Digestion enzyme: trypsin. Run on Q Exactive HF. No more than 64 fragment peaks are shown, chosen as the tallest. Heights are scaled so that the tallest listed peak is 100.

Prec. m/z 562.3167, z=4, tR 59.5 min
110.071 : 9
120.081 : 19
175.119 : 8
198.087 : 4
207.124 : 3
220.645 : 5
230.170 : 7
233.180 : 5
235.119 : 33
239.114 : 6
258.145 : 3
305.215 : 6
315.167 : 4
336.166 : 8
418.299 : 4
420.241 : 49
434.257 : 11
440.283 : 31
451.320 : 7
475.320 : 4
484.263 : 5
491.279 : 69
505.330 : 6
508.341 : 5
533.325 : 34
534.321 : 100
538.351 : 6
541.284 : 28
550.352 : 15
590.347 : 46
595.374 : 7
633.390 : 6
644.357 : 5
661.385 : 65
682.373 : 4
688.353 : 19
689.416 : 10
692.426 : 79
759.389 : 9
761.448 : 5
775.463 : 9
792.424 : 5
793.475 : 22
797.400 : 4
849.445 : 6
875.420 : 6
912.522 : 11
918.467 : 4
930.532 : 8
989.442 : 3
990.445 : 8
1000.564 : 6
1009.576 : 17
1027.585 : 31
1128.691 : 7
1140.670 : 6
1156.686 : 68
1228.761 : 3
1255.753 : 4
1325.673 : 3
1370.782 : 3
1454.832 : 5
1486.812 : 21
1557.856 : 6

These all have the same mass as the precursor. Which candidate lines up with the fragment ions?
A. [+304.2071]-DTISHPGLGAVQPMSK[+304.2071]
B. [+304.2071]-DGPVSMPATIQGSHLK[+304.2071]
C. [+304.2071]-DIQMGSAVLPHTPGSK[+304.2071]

Answer: C
Totals of matched b and y ions: 3 for A, 3 for B and 14 for C.

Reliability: near certain
Peaks accounted for: 451.32 [y1] | 538.35 [y2] | 595.37 [y3] | 692.43 [y4] | 793.48 [y5] | 930.53 [y6] | 1027.59 [y7] | 1140.67 [y8] | 1454.83 [y12] | 420.24 [b1] | 533.33 [b2] | 661.39 [b3] | 792.42 [b4] | 849.45 [b5] | 775.46 [y5-H2O] | 912.52 [y6-H2O] | 1009.58 [y7-H2O] | 644.36 [b3-NH3] | 918.47 [b6-H2O] | 505.33 [a2] | 633.39 [a3] | 258.15 [int(SAV)] | 315.17 [int(GSAV)] | 336.17 [int(PHT)] | 110.07 [imm(H)] | 305.22 [tag ion]